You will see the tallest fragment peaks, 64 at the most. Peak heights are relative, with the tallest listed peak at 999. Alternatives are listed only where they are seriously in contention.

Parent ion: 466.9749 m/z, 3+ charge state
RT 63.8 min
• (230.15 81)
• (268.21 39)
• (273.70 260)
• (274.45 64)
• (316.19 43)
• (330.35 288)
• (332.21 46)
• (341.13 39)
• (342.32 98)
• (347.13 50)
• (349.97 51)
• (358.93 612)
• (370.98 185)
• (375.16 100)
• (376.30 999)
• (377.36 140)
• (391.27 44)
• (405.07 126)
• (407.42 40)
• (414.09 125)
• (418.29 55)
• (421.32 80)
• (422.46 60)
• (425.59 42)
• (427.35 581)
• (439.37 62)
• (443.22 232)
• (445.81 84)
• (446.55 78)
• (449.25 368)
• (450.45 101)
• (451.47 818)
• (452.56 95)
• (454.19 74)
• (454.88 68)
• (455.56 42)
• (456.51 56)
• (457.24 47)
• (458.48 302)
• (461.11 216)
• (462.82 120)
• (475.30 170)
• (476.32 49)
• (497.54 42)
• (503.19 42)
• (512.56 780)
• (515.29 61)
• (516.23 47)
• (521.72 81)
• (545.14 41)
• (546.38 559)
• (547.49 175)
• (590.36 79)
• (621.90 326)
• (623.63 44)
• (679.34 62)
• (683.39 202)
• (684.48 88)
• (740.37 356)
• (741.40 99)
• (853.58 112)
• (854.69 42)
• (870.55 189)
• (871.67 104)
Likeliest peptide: (+229.16)-LATPAGLK(+42.01)K(+229.16) [0.99]
Intensity explained: 57% | Backbone bonds with an ion: 5 of 8 | Measured neutral mass: 1397.903 Da
Explained peaks:
376.30  y1
546.38  y2
273.70  y2²⁺
330.35  y3²⁺
358.93  y4²⁺
443.22  y6²⁺
515.29  b3
683.39  b5
342.32  b5²⁺
740.37  b6
370.98  b6²⁺
853.58  b7
427.35  b7²⁺
512.56  b8²⁺
418.29  b7-H2O²⁺
461.11  prec-H2O³⁺
377.36  y1 iso1
547.49  y2 iso1
684.48  b5 iso1
741.40  b6 iso1
854.69  b7 iso1

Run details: Material from Homo sapiens was analysed. Recorded for this sample: material: cells; health: high grade serous ovarian cancer; extract: acetyl-lysine peptide enrichment (acetylome); multiplexed conditions: cell line pairs (platinum-sensitive and resistant), carboplatin 8 h, 24 h or vehicle, plus bridge channel. Enzyme used for proteolysis: trypsin. These are CID spectra acquired on Orbitrap Fusion. Fragments were measured at unit resolution, so match them within 0.5 m/z.